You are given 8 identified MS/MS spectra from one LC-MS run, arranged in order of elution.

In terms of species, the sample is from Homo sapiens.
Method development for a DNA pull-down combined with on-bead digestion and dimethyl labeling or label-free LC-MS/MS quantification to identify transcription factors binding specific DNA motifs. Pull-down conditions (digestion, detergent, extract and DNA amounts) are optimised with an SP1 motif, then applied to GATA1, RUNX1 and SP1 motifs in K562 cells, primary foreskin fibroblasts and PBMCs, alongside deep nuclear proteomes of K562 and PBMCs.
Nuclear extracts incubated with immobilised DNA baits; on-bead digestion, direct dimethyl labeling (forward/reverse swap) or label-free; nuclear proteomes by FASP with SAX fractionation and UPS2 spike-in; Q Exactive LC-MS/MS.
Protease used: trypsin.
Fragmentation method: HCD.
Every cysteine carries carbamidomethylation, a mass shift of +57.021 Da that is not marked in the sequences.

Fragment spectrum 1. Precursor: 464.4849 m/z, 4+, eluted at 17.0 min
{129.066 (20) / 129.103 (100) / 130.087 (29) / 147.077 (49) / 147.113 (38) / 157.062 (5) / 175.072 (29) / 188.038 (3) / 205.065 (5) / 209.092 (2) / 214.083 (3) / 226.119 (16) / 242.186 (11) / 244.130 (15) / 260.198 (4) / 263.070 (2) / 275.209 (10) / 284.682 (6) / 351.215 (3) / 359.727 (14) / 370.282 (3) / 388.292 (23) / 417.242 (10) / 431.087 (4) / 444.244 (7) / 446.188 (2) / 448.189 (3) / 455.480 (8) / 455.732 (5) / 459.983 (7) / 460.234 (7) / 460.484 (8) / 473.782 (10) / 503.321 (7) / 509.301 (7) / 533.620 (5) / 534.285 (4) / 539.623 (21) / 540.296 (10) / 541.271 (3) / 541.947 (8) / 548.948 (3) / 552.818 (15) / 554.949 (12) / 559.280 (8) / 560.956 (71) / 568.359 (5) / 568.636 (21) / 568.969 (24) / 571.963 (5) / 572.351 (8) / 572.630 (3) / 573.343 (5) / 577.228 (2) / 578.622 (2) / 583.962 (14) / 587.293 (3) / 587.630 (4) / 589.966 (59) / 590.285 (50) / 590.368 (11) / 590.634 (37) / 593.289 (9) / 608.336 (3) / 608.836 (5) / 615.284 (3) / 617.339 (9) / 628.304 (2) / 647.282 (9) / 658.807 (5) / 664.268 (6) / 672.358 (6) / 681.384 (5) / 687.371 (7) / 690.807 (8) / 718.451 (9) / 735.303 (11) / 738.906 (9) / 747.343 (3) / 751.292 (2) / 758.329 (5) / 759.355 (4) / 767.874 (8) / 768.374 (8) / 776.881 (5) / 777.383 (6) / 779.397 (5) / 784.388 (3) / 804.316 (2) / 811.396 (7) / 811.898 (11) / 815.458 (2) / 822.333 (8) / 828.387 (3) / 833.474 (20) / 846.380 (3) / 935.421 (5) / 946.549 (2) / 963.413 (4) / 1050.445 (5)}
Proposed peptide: SSGM[+15.9949]DKESALDKSDLKK
Confidence in the match: very strong, 99%
Lower-ranked matches: none close
Fragment assignments:
* 147.113 = y1
* 275.209 = y2
* 388.292 = y3
* 503.321 = y4
* 718.451 = y6
* 359.727 = y6++
* 833.474 = y7
* 417.242 = y7++
* 946.549 = y8
* 473.782 = y8++
* 509.301 = y9++
* 552.818 = y10++
* 617.339 = y11++
* 681.384 = y12++
* 738.906 = y13++
* 541.947 = y14+++
* 560.956 = y15+++
* 589.966 = y16+++
* 175.072 = b2
* 751.292 = b7
* 129.103 = y1-H2O
* 130.087 = y1-NH3
* 370.282 = y3-H2O
* 351.215 = y6-NH3++
* 815.458 = y7-H2O
* 608.336 = y11-H2O++
* 157.062 = b2-H2O
* 214.083 = b3-H2O
* 147.077 = a2
* 459.983 = prec-H2O++++
* 460.234 = prec-NH3++++
* 205.065 = int. GM[+15.9949]
* 242.186 = int. LK
* 244.130 = int. DK
* 263.070 = int. M[+15.9949]D
* 444.244 = int. LDKS
* 446.188 = int. DKSD
* 448.189 = int. GM[+15.9949]DK
* 460.484 = prec-NH3++++ isotope

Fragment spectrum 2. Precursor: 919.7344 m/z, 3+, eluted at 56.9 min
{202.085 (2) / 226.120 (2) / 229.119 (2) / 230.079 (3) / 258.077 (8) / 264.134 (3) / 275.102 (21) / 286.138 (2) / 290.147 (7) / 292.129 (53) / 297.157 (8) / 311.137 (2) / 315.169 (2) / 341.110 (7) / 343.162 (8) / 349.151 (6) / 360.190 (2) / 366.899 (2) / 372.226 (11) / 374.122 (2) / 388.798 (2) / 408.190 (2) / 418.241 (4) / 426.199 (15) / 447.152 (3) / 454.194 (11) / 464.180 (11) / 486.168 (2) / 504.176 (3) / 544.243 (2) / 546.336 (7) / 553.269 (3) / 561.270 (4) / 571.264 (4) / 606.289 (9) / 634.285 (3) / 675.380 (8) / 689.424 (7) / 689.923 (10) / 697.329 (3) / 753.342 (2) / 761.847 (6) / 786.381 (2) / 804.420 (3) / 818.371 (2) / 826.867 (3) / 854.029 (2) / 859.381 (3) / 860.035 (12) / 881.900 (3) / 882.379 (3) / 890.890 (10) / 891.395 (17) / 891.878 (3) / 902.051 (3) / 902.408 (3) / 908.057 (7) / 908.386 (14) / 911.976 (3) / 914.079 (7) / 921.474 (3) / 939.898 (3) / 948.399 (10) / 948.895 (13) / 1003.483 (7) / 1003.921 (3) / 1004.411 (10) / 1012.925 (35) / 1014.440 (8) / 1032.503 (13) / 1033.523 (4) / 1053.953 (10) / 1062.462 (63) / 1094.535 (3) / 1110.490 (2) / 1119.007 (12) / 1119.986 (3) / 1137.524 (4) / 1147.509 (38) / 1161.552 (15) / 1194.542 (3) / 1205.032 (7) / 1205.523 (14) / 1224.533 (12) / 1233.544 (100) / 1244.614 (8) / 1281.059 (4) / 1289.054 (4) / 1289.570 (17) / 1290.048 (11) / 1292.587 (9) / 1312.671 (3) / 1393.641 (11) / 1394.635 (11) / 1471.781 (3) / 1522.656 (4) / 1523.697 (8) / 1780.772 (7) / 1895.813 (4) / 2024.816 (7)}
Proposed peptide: YQGDGIVEDEEETMENNEEKKDR
Confidence in the match: very strong, 99%
Lower-ranked matches: none close
Fragment assignments:
* 290.147 = y2
* 418.241 = y3
* 546.336 = y4
* 675.380 = y5
* 804.420 = y6
* 1032.503 = y8
* 1161.552 = y9
* 1292.587 = y10
* 1393.641 = y11
* 697.329 = y11++
* 761.847 = y12++
* 1780.772 = y14
* 890.890 = y14++
* 1895.813 = y15
* 948.399 = y15++
* 2024.816 = y16
* 1012.925 = y16++
* 1062.462 = y17++
* 1119.007 = y18++
* 1147.509 = y19++
* 1205.032 = y20++
* 1233.544 = y21++
* 292.129 = b2
* 349.151 = b3
* 464.180 = b4
* 634.285 = b6
* 753.342 = y12-NH3++
* 882.379 = y14-NH3++
* 939.898 = y15-NH3++
* 1003.921 = y16-H2O++
* 1004.411 = y16-NH3++
* 1053.953 = y17-NH3++
* 1110.490 = y18-NH3++
* 1224.533 = y21-H2O++
* 1289.054 = y22-NH3++
* 275.102 = b2-NH3
* 447.152 = b4-NH3
* 504.176 = b5-NH3
* 264.134 = a2
* 606.289 = a6
* 229.119 = int. VE
* 230.079 = int. GDG
* 286.138 = int. DGI
* 343.162 = int. GDGI
* 372.226 = int. KKD
* 374.122 = int. EDE
* 891.395 = y14++ isotope
* 948.895 = y15++ isotope
* 1394.635 = y11 isotope

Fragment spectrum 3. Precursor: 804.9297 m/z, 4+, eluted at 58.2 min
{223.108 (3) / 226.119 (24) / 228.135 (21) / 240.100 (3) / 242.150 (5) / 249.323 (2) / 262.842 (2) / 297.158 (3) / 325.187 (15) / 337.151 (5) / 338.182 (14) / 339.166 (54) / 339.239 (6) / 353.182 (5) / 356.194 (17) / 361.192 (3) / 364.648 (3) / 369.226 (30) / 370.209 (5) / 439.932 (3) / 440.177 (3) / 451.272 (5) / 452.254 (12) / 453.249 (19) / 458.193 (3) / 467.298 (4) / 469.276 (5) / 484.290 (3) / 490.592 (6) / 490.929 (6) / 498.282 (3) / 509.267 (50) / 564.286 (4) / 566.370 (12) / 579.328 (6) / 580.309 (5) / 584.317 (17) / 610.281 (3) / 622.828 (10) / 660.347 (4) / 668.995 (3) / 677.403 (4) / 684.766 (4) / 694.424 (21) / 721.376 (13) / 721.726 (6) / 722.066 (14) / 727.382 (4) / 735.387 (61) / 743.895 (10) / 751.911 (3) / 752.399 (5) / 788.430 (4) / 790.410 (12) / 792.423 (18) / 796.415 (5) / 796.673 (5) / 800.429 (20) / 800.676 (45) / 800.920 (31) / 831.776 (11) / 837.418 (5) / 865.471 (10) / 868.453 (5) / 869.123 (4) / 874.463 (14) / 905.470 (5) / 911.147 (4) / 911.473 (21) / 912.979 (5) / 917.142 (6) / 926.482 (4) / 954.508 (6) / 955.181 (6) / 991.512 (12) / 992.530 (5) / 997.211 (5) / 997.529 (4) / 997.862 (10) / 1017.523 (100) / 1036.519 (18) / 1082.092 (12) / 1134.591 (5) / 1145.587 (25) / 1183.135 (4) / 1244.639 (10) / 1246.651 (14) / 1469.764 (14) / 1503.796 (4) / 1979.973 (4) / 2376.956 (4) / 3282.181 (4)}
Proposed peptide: QVQLQQEAEPLKQVQPQVQPQAHSQPPR
Confidence in the match: very strong, 99%
Lower-ranked matches: none close
Fragment assignments:
* 369.226 = y3
* 584.317 = y5
* 721.376 = y6
* 361.192 = y6++
* 792.423 = y7
* 1017.523 = y9
* 509.267 = y9++
* 1145.587 = y10
* 1244.639 = y11
* 622.828 = y11++
* 1469.764 = y13
* 735.387 = y13++
* 490.592 = y13+++
* 912.979 = y16++
* 1082.092 = y19++
* 721.726 = y19+++
* 788.430 = y21+++
* 1246.651 = y22++
* 954.508 = y25+++
* 228.135 = b2
* 356.194 = b3
* 469.276 = b4
* 874.463 = b15++
* 564.286 = y10-H2O++
* 790.410 = y14-H2O++
* 338.182 = b3-H2O
* 339.166 = b3-NH3
* 451.272 = b4-H2O
* 452.254 = b4-NH3
* 579.328 = b5-H2O
* 580.309 = b5-NH3
* 837.418 = b7-NH3
* 1036.519 = b9-H2O
* 1503.796 = b13-NH3
* 751.911 = b13-H2O++
* 752.399 = b13-NH3++
* 865.471 = b15-H2O++
* 800.429 = prec-H2O++++
* 800.676 = prec-NH3++++
* 226.119 = int. QP
* 242.150 = int. QL
* 297.158 = int. PQA
* 325.187 = int. VQP
* 339.239 = int. PLK
* 370.209 = int. QLQ
* 453.249 = int. QVQP
* 458.193 = int. QEAE
* 467.298 = int. PLKQ
* 484.290 = int. KQVQ
* 566.370 = int. PLKQV
* 694.424 = int. PLKQVQ
* 490.929 = y13+++ isotope
* 722.066 = y19+++ isotope
* 800.920 = prec-NH3++++ isotope

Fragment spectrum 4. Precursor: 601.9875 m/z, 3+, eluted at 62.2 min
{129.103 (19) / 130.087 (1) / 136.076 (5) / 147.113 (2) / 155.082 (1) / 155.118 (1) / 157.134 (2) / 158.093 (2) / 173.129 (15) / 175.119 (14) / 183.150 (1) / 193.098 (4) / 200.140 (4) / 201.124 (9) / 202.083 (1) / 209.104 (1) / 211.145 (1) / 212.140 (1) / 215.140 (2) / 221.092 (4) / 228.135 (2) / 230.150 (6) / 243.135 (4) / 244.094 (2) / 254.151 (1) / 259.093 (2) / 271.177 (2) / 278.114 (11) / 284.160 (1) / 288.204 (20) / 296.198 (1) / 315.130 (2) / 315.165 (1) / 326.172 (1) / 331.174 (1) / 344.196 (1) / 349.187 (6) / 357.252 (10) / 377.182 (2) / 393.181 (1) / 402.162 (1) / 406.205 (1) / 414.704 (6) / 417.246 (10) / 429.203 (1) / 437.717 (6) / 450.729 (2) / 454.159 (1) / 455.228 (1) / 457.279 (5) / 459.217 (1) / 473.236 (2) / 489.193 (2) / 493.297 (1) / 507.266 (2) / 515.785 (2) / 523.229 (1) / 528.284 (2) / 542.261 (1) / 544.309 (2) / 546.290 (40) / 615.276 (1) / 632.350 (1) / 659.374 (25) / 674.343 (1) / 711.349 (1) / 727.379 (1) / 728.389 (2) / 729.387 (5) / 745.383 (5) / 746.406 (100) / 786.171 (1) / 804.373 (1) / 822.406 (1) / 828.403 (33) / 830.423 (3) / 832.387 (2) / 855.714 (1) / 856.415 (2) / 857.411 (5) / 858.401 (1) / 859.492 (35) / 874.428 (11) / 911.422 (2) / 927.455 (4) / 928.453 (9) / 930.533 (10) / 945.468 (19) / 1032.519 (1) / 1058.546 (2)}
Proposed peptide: TKNLSSNEAISLEEIR
Confidence in the match: strong, 95%
Lower-ranked matches: none close
Fragment assignments:
* 175.119 = y1
* 288.204 = y2
* 417.246 = y3
* 546.290 = y4
* 659.374 = y5
* 746.406 = y6
* 859.492 = y7
* 930.533 = y8
* 674.343 = y12++
* 230.150 = b2
* 344.196 = b3
* 457.279 = b4
* 544.309 = b5
* 745.383 = b7
* 874.428 = b8
* 437.717 = b8++
* 945.468 = b9
* 473.236 = b9++
* 1058.546 = b10
* 158.093 = y1-NH3
* 271.177 = y2-NH3
* 528.284 = y4-H2O
* 728.389 = y6-H2O
* 212.140 = b2-H2O
* 727.379 = b7-H2O
* 856.415 = b8-H2O
* 429.203 = b8-NH3++
* 927.455 = b9-H2O
* 173.129 = int. LS-CO
* 200.140 = int. NL-CO
* 201.124 = int. LS
* 202.083 = int. SN
* 215.140 = int. LE-CO
* 228.135 = int. NL
* 243.135 = int. LE
* 244.094 = int. NE
* 259.093 = int. EE
* 315.130 = int. NEA
* 315.165 = int. NLS
* 402.162 = int. SNEA

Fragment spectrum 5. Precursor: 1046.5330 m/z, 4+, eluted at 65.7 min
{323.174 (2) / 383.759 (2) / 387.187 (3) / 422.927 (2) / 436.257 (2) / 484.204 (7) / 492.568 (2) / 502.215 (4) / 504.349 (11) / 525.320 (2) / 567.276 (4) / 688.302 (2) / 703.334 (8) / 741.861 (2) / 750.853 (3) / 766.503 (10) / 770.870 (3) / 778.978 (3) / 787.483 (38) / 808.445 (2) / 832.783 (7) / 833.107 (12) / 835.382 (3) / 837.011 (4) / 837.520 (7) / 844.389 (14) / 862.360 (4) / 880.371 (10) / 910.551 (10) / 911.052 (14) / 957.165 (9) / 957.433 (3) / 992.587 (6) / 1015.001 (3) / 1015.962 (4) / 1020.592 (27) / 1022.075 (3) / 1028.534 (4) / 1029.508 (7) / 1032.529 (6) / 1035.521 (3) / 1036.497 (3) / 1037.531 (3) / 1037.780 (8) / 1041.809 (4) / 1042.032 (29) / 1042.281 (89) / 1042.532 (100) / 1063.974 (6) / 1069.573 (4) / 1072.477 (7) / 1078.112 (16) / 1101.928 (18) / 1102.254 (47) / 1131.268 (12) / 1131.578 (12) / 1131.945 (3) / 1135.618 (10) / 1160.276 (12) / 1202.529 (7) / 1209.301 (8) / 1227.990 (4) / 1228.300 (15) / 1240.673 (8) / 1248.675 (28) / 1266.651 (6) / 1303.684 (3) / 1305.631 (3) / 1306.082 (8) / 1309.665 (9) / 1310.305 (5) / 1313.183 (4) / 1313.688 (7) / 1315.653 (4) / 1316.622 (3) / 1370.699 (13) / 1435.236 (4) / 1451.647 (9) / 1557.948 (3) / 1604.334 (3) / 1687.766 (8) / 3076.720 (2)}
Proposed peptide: EKEN[+0.9840]GFSSPPQIKDEPEDDGYFVPPKEDIKPLKRPR
Confidence in the match: strong, 90%
Lower-ranked matches: none close
Fragment assignments:
* 766.503 = y6
* 383.759 = y6++
* 504.349 = y8++
* 787.483 = y13++
* 525.320 = y13+++
* 837.011 = y14++
* 910.551 = y15++
* 1020.592 = y17++
* 1078.112 = y18++
* 1135.618 = y19++
* 1248.675 = y21++
* 832.783 = y21+++
* 1313.183 = y22++
* 1370.699 = y23++
* 1069.573 = y27+++
* 1101.928 = y28+++
* 1227.990 = y32+++
* 387.187 = b3
* 502.215 = b4
* 880.371 = b8
* 1202.529 = b11
* 1687.766 = b15
* 844.389 = b15++
* 957.433 = b17++
* 1072.477 = b19++
* 778.978 = y13-NH3++
* 484.204 = b4-H2O
* 688.302 = b6-H2O
* 862.360 = b8-H2O
* 770.870 = b14-H2O++
* 835.382 = b15-H2O++
* 1063.974 = b19-NH3++
* 1042.032 = prec-H2O++++
* 1042.281 = prec-NH3++++
* 323.174 = int. PPQ
* 436.257 = int. PPQI
* 567.276 = int. PPKED
* 837.520 = y14++ isotope
* 911.052 = y15++ isotope
* 1042.532 = prec-NH3++++ isotope
* 1102.254 = y28+++ isotope
* 1313.688 = y22++ isotope

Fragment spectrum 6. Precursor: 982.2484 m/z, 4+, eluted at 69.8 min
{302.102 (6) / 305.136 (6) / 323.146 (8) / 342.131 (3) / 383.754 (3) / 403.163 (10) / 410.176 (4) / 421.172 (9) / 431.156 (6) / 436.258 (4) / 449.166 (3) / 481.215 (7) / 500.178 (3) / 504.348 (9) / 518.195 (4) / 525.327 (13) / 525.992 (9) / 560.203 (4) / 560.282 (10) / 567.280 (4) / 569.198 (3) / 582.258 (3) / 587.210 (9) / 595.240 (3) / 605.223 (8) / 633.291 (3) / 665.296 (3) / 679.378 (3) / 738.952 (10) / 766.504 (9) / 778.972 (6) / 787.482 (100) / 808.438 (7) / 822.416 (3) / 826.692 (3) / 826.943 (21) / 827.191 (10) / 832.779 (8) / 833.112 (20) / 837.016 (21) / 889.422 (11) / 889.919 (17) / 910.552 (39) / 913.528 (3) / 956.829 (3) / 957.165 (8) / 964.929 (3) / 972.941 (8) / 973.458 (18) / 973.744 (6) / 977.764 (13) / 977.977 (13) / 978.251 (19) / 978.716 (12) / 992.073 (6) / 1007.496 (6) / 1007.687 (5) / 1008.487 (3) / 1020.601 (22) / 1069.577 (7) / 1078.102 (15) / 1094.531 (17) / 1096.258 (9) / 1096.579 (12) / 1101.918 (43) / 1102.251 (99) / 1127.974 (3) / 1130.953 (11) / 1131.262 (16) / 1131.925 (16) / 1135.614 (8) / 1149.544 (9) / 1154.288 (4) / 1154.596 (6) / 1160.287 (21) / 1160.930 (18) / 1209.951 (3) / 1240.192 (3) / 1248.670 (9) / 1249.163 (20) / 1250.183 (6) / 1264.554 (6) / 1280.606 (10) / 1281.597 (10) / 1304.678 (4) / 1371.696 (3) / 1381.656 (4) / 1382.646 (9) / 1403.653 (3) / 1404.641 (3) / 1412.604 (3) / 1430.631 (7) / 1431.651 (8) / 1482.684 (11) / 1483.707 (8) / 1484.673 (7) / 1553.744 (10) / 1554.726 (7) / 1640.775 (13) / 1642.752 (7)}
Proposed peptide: EN[+0.9840]GFSSPPQIKDEPEDDGYFVPPKEDIKPLKRPR
Confidence in the match: strong, 90%
Lower-ranked matches: none close
Fragment assignments:
* 766.504 = y6
* 383.754 = y6++
* 1007.687 = y8
* 504.348 = y8++
* 738.952 = y12++
* 787.482 = y13++
* 525.327 = y13+++
* 837.016 = y14++
* 910.552 = y15++
* 992.073 = y16++
* 1020.601 = y17++
* 1078.102 = y18++
* 1135.614 = y19++
* 1248.670 = y21++
* 832.779 = y21+++
* 956.829 = y24+++
* 1069.577 = y27+++
* 1101.918 = y28+++
* 302.102 = b3
* 449.166 = b4
* 1430.631 = b13
* 778.972 = y13-NH3++
* 1304.678 = y22-NH3++
* 431.156 = b4-H2O
* 518.195 = b5-H2O
* 605.223 = b6-H2O
* 421.172 = a4
* 977.977 = prec-NH3++++
* 342.131 = int. DEP
* 436.258 = int. PPQI
* 567.280 = int. PPKED
* 679.378 = int. PPQIKD
* 833.112 = y21+++ isotope
* 957.165 = y24+++ isotope
* 1102.251 = y28+++ isotope
* 1249.163 = y21++ isotope

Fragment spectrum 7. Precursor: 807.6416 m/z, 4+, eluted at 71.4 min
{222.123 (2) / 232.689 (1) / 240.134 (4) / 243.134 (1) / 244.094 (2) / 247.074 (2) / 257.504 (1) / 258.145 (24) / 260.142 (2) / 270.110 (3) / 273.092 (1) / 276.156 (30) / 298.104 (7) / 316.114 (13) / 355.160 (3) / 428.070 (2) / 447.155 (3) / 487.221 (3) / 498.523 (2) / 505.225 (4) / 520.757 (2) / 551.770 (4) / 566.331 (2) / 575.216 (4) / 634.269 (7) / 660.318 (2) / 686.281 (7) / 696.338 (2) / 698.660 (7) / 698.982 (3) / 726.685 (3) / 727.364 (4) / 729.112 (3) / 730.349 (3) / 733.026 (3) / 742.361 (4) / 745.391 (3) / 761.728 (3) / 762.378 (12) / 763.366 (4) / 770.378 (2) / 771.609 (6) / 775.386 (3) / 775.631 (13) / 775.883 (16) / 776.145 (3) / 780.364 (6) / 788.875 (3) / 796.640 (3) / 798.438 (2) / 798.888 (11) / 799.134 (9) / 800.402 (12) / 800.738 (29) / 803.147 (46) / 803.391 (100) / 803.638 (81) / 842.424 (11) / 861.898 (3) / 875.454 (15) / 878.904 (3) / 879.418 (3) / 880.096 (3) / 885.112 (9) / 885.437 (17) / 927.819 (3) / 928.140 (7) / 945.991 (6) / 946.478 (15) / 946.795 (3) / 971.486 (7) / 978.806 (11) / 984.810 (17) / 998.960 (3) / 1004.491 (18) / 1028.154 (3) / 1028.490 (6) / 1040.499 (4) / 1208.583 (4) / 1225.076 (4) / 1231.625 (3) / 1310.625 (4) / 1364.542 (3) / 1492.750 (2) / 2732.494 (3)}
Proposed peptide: EGEMKEIERPFETYKENIELKENDEK
Confidence in the match: strong, 90%
Lower-ranked matches: none close
Fragment assignments:
* 276.156 = y2
* 505.225 = y4
* 634.269 = y5
* 875.454 = y7
* 1004.491 = y8
* 1231.625 = y10
* 885.112 = y21+++
* 927.819 = y22+++
* 971.486 = y23+++
* 775.386 = y25++++
* 316.114 = b3
* 447.155 = b4
* 551.770 = b9++
* 788.875 = b13++
* 998.960 = b16++
* 946.478 = b23+++
* 984.810 = b24+++
* 258.145 = y2-H2O
* 487.221 = y4-H2O
* 298.104 = b3-H2O
* 686.281 = b6-H2O
* 780.364 = b13-NH3++
* 861.898 = b14-NH3++
* 1225.076 = b20-NH3++
* 803.147 = prec-H2O++++
* 803.391 = prec-NH3++++
* 243.134 = int. EI
* 244.094 = int. EN
* 260.142 = int. MK
* 803.638 = prec-NH3++++ isotope

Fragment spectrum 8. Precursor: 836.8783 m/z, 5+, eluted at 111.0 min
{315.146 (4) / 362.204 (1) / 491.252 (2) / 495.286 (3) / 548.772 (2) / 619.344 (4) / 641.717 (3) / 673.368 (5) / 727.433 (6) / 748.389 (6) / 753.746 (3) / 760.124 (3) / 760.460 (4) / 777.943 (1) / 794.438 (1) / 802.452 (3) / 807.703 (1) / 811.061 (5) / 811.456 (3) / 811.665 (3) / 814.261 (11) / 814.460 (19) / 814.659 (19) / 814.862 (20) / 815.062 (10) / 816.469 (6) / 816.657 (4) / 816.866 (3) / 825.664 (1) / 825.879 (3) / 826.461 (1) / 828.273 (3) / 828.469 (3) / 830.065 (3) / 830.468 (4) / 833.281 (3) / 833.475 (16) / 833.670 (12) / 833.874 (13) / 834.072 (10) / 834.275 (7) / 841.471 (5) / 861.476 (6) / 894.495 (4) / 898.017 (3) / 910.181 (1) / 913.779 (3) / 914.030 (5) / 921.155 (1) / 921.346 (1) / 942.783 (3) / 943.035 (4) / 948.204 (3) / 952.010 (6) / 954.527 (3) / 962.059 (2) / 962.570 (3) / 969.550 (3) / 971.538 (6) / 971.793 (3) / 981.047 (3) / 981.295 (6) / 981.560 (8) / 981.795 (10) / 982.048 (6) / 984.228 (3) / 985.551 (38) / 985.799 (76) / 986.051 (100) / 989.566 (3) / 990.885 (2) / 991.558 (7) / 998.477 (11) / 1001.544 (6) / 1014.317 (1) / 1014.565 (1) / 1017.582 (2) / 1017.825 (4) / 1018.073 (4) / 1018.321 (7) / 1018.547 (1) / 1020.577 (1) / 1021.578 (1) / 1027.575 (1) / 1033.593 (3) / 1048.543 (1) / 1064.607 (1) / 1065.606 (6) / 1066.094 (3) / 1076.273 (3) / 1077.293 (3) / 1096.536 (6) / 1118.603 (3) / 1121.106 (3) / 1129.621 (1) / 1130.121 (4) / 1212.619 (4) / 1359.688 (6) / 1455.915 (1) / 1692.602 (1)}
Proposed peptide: LKGDDLQAIKKELTQIKQKVDSLLENLEKIEKEQSK
Confidence in the match: very strong, 99%
Lower-ranked matches: none close
Fragment assignments:
* 362.204 = y3
* 491.252 = y4
* 619.344 = y5
* 748.389 = y6
* 861.476 = y7
* 989.566 = y8
* 495.286 = y8++
* 1118.603 = y9
* 673.368 = y11++
* 794.438 = y13++
* 894.495 = y15++
* 952.010 = y16++
* 1001.544 = y17++
* 1065.606 = y18++
* 1129.621 = y19++
* 910.181 = y23+++
* 990.885 = y25+++
* 1033.593 = y26+++
* 1076.273 = y27+++
* 814.261 = y35^5
* 954.527 = b9
* 841.471 = b15++
* 898.017 = b16++
* 962.059 = b17++
* 641.717 = b17+++
* 760.124 = b20+++
* 1021.578 = b27+++
* 1064.607 = b28+++
* 1121.106 = y19-NH3++
* 1017.582 = b18-NH3++
* 833.281 = prec-H2O^5
* 833.475 = prec-NH3^5
* 760.460 = b20+++ isotope
* 814.460 = y35^5 isotope
* 814.659 = y35^5 2nd isotope
* 814.862 = y35^5 3rd isotope
* 833.670 = prec-NH3^5 isotope
* 833.874 = prec-NH3^5 2nd isotope
* 834.072 = prec-NH3^5 3rd isotope